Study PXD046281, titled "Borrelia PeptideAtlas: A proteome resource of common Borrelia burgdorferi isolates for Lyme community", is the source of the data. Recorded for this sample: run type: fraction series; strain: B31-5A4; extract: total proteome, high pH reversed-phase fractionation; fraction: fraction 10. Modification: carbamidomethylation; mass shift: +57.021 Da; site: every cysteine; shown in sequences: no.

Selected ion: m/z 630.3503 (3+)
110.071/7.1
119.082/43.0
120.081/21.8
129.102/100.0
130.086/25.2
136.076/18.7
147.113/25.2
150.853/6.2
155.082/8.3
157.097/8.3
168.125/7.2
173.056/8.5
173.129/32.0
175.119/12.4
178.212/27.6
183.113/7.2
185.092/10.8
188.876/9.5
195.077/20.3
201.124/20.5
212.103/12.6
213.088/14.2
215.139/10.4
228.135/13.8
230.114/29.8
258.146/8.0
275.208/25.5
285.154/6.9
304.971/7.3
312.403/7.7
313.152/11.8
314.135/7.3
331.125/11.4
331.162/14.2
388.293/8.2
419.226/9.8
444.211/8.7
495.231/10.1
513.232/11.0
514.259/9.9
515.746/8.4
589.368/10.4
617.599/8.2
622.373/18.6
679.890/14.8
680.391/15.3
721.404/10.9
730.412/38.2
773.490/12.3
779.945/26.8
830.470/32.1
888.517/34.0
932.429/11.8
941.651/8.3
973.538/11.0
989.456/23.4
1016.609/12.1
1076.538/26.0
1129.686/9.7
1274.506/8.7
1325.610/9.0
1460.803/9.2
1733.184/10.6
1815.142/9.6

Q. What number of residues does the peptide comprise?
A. Peptide length = 17 residues.

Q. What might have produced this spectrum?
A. TQTVTN(deam)NLKDAINSLKK [85%]; or TQTVTNN(deam)LKDAINSLKK [15%]
Positional isomers that this scan does not fully resolve.

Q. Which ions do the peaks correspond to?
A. y1 at 147.113, y2 at 275.208, y3 at 388.293, y5 at 589.368, y7 at 773.490, y8 at 888.517, y9 at 1016.609, y10 at 1129.686, y11++ at 622.373, y12++ at 679.890, y13++ at 730.412, y14++ at 779.945, y15++ at 830.470, b2 at 230.114, b3 at 331.162, y1-H2O at 129.102, y1-NH3 at 130.086, y13-H2O++ at 721.404, b2-H2O at 212.103, b2-NH3 at 213.088, b3-H2O at 313.152, b3-NH3 at 314.135, TN(deam)N internal at 331.125, TN(deam)NL internal at 444.211, y12++ M+1 at 680.391